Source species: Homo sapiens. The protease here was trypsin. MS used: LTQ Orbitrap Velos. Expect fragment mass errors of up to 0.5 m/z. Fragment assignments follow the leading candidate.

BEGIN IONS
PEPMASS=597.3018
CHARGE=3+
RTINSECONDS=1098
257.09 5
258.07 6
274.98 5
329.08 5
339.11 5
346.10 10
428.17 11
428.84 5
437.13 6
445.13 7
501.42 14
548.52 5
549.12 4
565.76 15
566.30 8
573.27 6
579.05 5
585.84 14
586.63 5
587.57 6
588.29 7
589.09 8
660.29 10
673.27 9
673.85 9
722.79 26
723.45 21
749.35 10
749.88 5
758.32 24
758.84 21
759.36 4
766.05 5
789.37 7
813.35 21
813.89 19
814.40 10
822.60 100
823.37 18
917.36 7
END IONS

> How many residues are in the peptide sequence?
17 residues long.

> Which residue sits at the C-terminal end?
Q, that is, glutamine.

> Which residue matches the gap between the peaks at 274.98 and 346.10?
Delta = 71.12; match: alanine (A) (residue mass 71.04).

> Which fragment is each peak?
274.98  y2
346.10  y3
445.13  y4
573.27  y5
660.29  y6
789.37  y7
917.36  y8
437.13  b9^2
501.42  b10^2
565.76  b11^2
673.27  b13^2
722.79  b14^2
758.32  b15^2
822.60  b16^2
257.09  y2-H2O
258.07  y2-NH3
329.08  y3-NH3
749.35  b15-H2O^2
813.35  b16-H2O^2
428.17  y4-NH3 or b9-H2O^2

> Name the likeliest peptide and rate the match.
TAKDALSSVQESQVAQQ
P(correct): 0.99

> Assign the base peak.
At m/z 822.60: b16^2, corresponding to the first 16 residues (TAKDALSSVQESQVAQ), charge 2+.

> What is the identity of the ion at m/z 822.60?
The peak at m/z 822.60 belongs to b16^2, i.e. the first 16 residues (TAKDALSSVQESQVAQ), charge 2+.

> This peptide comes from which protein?
Apolipoprotein C-III (APOC3, P02656), residues 42 to 58.

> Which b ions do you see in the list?
b9, b10, b11, b13, b14, b15 and b16.